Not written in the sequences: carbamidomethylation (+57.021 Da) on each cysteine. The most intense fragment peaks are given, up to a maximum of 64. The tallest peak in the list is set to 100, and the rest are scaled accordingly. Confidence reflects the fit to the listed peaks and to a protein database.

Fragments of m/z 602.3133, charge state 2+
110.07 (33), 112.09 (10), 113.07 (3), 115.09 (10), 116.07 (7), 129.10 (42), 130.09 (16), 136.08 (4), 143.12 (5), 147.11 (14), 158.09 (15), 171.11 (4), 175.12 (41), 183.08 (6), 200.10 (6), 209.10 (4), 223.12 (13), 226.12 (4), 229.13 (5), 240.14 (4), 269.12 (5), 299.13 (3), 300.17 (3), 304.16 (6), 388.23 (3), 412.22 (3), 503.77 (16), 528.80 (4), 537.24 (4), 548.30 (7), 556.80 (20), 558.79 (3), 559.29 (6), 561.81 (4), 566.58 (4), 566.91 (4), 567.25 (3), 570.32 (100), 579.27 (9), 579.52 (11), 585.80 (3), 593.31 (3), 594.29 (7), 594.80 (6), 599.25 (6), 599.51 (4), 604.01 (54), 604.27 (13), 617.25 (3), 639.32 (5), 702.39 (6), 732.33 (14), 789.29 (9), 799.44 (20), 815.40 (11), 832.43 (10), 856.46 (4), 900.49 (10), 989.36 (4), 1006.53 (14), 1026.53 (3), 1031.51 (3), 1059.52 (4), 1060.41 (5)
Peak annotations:
- 175.12: y1 +R
- 388.23: y4 +AAA
- 702.39: y7 +SNL
- 799.44: y8 +P
- 900.49: y9 +T
- 528.80: y10^2+ +R
- 158.09: y1-NH3
- 229.13: y2-NH3
- 300.17: y3-NH3
- 240.14: b2-CH4SO
- 639.32: b6-CH4SO
- 570.32: p-CH4SO^2+
- 593.31: p-H2O^2+
- 112.09: R-NH3 immonium
Best match: M[Oxidation]RTPSNLAAAR
How sure: confident, 99%
Modifications: oxidation on M1
Formula: C48H86N18O16S
Theoretical neutral mass: 1202.6190 Da
Precursor mass error: -5.8 ppm
Species: Homo sapiens
Precursor neutral mass: 1202.612 Da

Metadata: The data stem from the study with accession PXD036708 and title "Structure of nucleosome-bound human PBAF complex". The origin of the sample is Homo sapiens. Recorded for this sample: strain: Expi293F; material: purified recombinant PBAF complex bound to acetylated nucleosome; treatment: DSS cross-linking with ADP-BeF3. The peptides come from proteins digested with trypsin. The measurements used Q Exactive as the mass spectrometer and HCD for fragmentation.